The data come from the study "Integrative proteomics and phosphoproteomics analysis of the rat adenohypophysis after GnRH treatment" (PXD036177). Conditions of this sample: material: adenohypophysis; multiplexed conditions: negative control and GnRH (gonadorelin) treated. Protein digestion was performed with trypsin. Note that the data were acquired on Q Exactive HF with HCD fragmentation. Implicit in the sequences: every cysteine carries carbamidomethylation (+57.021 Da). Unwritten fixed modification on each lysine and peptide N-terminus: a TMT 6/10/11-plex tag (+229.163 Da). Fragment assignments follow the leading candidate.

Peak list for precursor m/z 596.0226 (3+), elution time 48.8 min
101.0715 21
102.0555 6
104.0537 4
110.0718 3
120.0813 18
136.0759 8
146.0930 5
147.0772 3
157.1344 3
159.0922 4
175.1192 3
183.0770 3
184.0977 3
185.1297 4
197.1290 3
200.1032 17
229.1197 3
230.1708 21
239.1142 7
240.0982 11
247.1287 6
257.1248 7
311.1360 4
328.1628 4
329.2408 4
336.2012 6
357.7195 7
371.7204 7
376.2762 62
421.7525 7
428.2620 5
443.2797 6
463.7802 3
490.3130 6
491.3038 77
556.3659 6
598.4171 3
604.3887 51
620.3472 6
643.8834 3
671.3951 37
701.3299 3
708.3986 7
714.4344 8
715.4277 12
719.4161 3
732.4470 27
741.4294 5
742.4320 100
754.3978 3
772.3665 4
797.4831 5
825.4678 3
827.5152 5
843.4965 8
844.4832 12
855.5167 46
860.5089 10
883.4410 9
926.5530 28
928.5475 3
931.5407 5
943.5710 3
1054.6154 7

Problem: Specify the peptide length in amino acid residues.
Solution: Peptide length = 12 residues.

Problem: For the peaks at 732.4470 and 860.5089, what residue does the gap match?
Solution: The two peaks differ by 128.0619; this matches glutamine (Q), residue mass 128.0586.

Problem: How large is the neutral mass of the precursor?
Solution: Result 1785.046 Da; calc: (m/z − 1.00728) × 3.

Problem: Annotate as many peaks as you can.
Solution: Imm-Q (101.07), int. AL-CO (157.13), int. AL (185.13), int. AQ (200.10), int. LD (229.12), tag ion (230.17), int. QQ (257.12), int. AQQ (328.16), b1 (329.24), y4-H2O²⁺ (357.72), y1 (376.28), y5-H2O²⁺ (421.75), b2 (443.28), y2 (491.30), b3 (556.37), y3 (604.39), b4 (671.40), y4-H2O (714.43), y4-NH3 (715.43), y4 (732.45), b5 (742.43), a6 (827.52), b6 (855.52), y5 (860.51), b7 (926.55), y6 (931.54), b8 (1054.62)

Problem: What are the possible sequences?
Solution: {"VNLDALAQQLDK": "99%"}

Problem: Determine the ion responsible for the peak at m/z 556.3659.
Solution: The annotation at m/z 556.3659 is b3, which stands for the first 3 residues (VNL), charge 1+.

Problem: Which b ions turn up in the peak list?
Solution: b1, b2, b3, b4, b5, b6, b7 and b8.